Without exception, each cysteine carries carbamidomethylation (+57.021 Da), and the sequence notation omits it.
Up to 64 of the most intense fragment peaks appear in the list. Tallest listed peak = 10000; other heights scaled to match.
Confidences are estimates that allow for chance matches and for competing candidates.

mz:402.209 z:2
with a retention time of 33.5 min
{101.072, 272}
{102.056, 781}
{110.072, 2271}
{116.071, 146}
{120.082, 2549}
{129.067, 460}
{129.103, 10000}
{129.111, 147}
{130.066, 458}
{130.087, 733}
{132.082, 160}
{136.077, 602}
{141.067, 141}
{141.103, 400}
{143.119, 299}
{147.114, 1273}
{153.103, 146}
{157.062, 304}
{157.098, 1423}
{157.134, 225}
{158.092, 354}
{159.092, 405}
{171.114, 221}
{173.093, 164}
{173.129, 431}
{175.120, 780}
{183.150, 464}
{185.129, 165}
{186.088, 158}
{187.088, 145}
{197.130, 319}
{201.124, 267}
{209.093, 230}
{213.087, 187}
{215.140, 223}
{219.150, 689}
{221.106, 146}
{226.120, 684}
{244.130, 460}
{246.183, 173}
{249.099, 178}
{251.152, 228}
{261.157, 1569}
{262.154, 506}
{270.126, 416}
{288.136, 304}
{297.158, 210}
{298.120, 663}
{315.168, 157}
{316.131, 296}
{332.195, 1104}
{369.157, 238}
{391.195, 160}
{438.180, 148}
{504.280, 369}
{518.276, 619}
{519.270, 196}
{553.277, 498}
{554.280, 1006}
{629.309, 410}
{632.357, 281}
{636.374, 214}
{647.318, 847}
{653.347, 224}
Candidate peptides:
1. GVEWANK: 99%
Modified residues: none
Calculated mass: 802.3974 Da
Backbone bonds with an ion: 5 of 6
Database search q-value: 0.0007
Order not shown by the fragments: G1-V2
Matched peaks: 147.114 y1 | 261.157 y2 | 332.195 y3 | 518.276 y4 | 647.318 y5 | 157.098 b2 | 130.087 y1-17 | 244.130 y2-17 | 315.168 y3-17 | 629.309 y5-18 | 129.103 a2 | 158.092 int AN-28 | 186.088 int AN | 288.136 int EW-28 | 298.120 int EW-18 | 316.131 int EW | 102.056 immonium E | 159.092 immonium W

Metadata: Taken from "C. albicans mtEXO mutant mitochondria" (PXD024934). The sample derives from Candida albicans. Sample conditions: material: isolated mitochondria; extract: FASP trypsin digest. Proteins were subjected to digestion with trypsin. Instrument used: LTQ Orbitrap Elite. Fragmentation used: HCD.